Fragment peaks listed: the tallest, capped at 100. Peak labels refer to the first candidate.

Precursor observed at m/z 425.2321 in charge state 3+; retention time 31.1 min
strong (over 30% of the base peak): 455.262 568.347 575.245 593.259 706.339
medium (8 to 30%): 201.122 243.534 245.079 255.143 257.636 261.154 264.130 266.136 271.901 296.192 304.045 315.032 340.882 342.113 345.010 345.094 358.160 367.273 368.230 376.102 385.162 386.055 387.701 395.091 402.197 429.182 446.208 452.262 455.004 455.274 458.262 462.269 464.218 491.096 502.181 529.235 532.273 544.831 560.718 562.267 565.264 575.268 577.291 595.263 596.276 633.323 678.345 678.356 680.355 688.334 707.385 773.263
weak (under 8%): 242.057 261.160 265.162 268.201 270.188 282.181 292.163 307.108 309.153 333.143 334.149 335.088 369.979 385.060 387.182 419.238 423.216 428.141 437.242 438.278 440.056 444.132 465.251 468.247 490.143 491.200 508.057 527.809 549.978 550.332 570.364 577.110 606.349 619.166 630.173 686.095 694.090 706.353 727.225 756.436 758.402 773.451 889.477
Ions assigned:
- b5, 593.259
- y5, 568.347
- b6, 706.339
- y4, 455.262
- b5-H2O, 575.245
- int. DEI, 358.160
- a6, 678.345
- b4-H2O, 446.208
- b4, 464.218
- a5, 565.264
- y3, 368.230
- b6-H2O, 688.334
- y2, 255.143
- y5-H2O, 550.332
Best candidate: GYKDEILSLVH
Conf.: firm
Modifications: none
Calculated monoisotopic mass: 1272.6714 Da
Mass error: +2.4 ppm
Explained intensity: 36%
Cleavages seen: 6 of 10
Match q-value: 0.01
Protein match: Lysosome membrane protein 2 (Scarb2, O35114)
Species: Mus musculus
Observed mass: 1272.674 Da

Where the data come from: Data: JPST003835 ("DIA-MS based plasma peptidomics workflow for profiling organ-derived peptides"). Sample origin: Mus musculus. Sample conditions: material: muscle; extract: endogenous peptide extract. These are peptides measured without any protease digest. These spectra were measured on timsTOF HT.